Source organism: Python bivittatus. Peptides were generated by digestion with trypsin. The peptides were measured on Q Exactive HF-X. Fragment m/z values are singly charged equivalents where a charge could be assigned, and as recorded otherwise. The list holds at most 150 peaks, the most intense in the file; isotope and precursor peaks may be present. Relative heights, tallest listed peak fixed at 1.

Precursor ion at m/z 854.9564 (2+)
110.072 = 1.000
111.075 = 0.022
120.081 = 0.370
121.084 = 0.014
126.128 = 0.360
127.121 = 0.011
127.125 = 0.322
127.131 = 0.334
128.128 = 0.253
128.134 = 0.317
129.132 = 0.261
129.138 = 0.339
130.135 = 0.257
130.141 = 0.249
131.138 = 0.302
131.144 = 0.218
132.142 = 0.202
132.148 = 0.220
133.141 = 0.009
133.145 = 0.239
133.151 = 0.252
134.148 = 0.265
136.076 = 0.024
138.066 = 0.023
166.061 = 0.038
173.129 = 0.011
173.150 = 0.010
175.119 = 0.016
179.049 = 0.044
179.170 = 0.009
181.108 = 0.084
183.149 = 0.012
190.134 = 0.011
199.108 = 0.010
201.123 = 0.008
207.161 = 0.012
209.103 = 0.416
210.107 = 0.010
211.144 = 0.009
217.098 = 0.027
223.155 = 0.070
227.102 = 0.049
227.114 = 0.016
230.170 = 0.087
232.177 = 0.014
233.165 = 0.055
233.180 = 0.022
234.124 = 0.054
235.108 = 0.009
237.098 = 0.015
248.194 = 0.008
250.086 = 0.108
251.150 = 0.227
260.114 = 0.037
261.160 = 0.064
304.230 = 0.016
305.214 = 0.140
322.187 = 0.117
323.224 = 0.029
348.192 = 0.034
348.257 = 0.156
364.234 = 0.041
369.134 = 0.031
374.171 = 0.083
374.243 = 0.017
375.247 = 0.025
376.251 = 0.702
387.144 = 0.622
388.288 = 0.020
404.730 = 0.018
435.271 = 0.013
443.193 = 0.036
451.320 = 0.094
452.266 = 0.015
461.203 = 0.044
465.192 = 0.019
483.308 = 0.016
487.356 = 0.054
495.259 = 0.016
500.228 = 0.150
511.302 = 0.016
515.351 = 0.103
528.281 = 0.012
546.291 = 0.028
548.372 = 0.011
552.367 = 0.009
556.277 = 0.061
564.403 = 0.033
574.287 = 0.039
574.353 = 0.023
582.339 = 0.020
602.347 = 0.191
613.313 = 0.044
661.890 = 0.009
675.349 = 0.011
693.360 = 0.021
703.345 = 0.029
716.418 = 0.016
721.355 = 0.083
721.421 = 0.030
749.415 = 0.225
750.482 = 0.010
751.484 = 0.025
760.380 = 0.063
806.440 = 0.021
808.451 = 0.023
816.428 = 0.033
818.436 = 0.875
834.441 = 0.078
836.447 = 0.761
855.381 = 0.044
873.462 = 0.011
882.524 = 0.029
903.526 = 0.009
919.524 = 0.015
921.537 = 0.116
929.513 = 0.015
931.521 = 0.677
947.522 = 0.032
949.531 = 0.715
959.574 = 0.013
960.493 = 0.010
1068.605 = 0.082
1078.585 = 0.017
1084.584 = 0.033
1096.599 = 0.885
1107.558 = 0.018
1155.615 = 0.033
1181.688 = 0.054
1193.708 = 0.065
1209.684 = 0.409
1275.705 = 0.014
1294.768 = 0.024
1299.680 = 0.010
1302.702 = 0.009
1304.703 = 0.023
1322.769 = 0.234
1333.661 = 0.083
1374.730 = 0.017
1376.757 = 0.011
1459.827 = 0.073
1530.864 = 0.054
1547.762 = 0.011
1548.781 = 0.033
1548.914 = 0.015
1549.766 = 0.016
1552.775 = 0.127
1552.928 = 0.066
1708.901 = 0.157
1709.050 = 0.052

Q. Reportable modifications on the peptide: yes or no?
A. Yes; a TMTpro tag on the N-terminus and carbamidomethylation on C12.

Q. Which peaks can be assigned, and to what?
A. y1 179.05; y2 250.09; y3 387.14; y4 500.23; y5 613.31; y6 760.38; y7 873.46; y8 960.49; y9 1107.56; y11 1333.66; b1 376.25; b3 602.35; b4 749.42; b5 836.45; b6 949.53; b7 1096.60; b8 1209.68; b9 1322.77; b10 1459.83; b11 1530.86; y3-H2O 369.13; b5-H2O 818.44; b6-H2O 931.52; b7-H2O 1078.59; a1 348.26; a3 574.35; a4 721.42; a5 808.45; a6 921.54; a7 1068.61; a8 1181.69; a9 1294.77; precursor 1708.90; internal SI-CO 173.13; internal HA-CO 181.11; internal PE-CO 199.11; internal SI 201.12; internal HA 209.10; internal FS-H2O 217.10; internal LH-CO 223.16; internal PE 227.10; internal IF-CO 233.17; internal FS 235.11; internal LH 251.15; internal IF 261.16; internal LHA 322.19; internal FSI 348.19; internal ILH 364.23; internal PEF 374.17; internal IFI 374.24; internal ILHA 435.27; internal PEFS 461.20; internal FSIF 495.26; internal FILH 511.30; internal PEFSI 574.29; internal PEFSIF 721.36; immonium H 110.07; immonium F 120.08; intact tag 305.21; reporter ion 126.13; reporter ion 127.12; reporter ion 127.13; reporter ion 127.13; reporter ion 128.13; reporter ion 128.13; reporter ion 129.13; reporter ion 129.14; reporter ion 130.14; reporter ion 130.14; reporter ion 131.14; reporter ion 131.14; reporter ion 132.14; reporter ion 132.15; reporter ion 133.14; reporter ion 133.15; reporter ion 133.15; reporter ion 134.15; immonium H isotope 111.08; immonium F isotope 121.08; internal HA isotope 210.11

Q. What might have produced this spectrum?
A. [TMTpro]-APEFSIFILHAC[Carbamidomethyl] - high, 99%

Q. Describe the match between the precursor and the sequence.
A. The calculated value is m/z 854.9562, and the resulting error is +0.2 ppm.